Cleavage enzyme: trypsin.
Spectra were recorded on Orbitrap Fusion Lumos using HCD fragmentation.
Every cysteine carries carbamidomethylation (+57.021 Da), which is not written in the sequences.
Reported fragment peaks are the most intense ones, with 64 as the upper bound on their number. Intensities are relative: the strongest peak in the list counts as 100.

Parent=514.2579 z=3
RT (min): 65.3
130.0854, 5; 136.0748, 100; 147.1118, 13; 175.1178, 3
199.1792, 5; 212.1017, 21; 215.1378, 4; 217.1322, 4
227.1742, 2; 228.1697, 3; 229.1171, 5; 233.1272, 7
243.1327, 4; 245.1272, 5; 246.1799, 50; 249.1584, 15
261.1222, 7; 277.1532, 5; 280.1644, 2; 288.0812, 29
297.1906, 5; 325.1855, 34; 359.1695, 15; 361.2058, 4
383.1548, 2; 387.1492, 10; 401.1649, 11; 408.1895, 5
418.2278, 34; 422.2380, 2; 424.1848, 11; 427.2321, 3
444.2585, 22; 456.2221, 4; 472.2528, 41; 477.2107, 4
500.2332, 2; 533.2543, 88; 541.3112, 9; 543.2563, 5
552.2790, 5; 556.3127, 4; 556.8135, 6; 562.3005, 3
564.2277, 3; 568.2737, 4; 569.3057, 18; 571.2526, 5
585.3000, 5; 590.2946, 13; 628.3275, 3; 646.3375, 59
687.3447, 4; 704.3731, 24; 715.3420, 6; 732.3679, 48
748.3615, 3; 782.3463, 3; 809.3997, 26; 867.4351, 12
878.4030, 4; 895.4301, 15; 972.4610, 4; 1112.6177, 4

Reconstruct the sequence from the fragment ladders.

The uncharged mass of the precursor at m/z 514.2579 (3+) is 1539.752 Da.

Start at 19.018 (water plus a proton) and follow the y series from the C-terminus:
y1 147.1118: +128.0940 = K
y2 246.1799: +99.0681 = V
y3 361.2058: +115.0259 = D
y4 418.2278: +57.0220 = G
y5 533.2543: +115.0265 = D
y6 646.3375: +113.0832 = L/I
y7 809.3997: +163.0622 = Y
y8 972.4610: +163.0613 = Y
From the last y ion to the intact peptide (MH+): 568.30 = a gap that this step does not resolve

b ladder (N-terminus first), start = proton (1.007):
b2 245.1272: +244.1199 = a gap consistent with F + P, or L/I + M
b3 359.1695: +114.0423 = N
b4 472.2528: +113.0833 = L/I
b5 569.3057: +97.0529 = P
b6 732.3679: +163.0622 = Y
b7 895.4301: +163.0622 = Y

From these steps alone: {244.1199}NLPYYLDGDVK. Any L could be I.

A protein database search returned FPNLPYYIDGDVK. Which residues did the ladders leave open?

244.1199 Da is FP, whose residues add up to 244.121.
Peptide mass: 1539.761 Da (calculated).

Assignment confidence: 95%
Explained peaks: y(1)-NH3 130.09 | Y immonium 136.07 | y(1) 147.11 | int(PN) 212.10 | a(2) 217.13 | y(2)-H2O 228.17 | int(ID) 229.12 | int(PY-CO) 233.13 | b(2) 245.13 | y(2) 246.18 | int(YI-CO) 249.16 | int(PY) 261.12 | int(YI) 277.15 | int(DGD) 288.08 | int(PNL) 325.19 | b(3) 359.17 | y(3) 361.21 | int(DGDV) 387.15 | int(IDGD) 401.16 | y(4) 418.23 | int(PNLP) 422.24 | int(PYY) 424.18 | a(4) 444.26 | b(4) 472.25 | y(5) 533.25 | a(5) 541.31 | b(5)-NH3 552.28 | b(5) 569.31 | int(PNLPY) 585.30 | y(6)-H2O 628.33 | y(6) 646.34 | a(6) 704.37 | b(6)-NH3 715.34 | b(6) 732.37 | int(PNLPYY) 748.36 | y(7) 809.40 | a(7) 867.44 | b(7)-NH3 878.40 | b(7) 895.43 | y(8) 972.46